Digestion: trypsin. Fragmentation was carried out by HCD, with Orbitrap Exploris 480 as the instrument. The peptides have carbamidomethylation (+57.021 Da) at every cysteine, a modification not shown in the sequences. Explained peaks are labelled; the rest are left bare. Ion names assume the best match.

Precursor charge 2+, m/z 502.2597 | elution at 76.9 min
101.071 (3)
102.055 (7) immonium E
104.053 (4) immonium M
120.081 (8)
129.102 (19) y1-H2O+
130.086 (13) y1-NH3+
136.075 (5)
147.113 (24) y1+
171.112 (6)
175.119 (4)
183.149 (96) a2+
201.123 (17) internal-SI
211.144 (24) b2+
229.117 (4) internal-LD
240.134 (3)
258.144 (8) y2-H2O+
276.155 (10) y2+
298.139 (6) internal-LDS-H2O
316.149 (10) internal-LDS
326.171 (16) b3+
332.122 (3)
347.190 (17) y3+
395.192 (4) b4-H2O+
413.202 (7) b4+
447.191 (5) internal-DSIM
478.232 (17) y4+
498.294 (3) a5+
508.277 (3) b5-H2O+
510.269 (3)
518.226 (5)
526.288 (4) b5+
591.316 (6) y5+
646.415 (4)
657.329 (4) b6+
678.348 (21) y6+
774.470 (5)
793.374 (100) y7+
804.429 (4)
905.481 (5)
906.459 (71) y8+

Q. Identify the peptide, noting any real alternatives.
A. PLDSIMAEK (very strong)

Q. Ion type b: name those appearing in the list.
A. b2, b3, b4, b5 and b6.

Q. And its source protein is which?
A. site-specific DNA-methyltransferase (adenine-specific) (GKD59_09700, A0A6I2MVL8, Parabacteroides distasonis), residues 417 to 425.